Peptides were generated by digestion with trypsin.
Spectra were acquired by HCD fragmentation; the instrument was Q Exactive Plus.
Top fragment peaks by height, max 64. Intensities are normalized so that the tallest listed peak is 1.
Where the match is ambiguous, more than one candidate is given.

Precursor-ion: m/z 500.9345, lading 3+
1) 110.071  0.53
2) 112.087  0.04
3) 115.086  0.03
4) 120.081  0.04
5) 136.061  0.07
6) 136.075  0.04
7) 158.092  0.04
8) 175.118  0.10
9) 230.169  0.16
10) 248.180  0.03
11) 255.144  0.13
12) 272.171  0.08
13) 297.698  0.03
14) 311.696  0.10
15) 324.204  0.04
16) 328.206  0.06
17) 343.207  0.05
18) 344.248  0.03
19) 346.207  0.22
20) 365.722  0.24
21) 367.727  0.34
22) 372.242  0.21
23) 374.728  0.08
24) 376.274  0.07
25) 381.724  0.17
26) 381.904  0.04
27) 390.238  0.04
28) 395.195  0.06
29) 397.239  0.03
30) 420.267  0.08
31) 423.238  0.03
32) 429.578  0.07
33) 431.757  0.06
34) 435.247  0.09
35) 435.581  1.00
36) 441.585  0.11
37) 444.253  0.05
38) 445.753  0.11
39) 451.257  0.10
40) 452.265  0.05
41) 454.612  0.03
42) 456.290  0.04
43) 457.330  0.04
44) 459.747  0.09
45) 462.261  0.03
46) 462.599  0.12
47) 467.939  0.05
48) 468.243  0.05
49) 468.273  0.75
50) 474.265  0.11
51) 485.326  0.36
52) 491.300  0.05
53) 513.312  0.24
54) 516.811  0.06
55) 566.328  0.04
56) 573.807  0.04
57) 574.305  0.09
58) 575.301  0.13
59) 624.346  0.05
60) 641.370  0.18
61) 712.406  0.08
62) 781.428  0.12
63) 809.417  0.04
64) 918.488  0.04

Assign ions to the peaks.
110.071 imm(H); 112.087 imm(R-NH3); 158.092 y1-NH3; 175.118 y1; 230.169 whole tag; 255.144 y2-NH3; 272.171 y2; 311.696 b4++; 343.207 y3; 344.248 a2; 346.207 b5-H3PO4++; 372.242 b2; 381.724 b6-H3PO4++; 395.195 b5++; 445.753 b7-H3PO4++; 456.290 y4; 457.330 a3; 459.747 y9-H3PO4++; 468.273 precursor-H3PO4+++; 474.265 b8-H3PO4++; 485.326 b3; 513.312 y5; 566.328 b10-H3PO4++; 624.346 y6-NH3; 641.370 y6; 712.406 y7; 781.428 y8-H3PO4; 918.488 y9-H3PO4

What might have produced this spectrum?
(tmt)-AALHS(ph)AQGLAPR
ID confidence: 0.99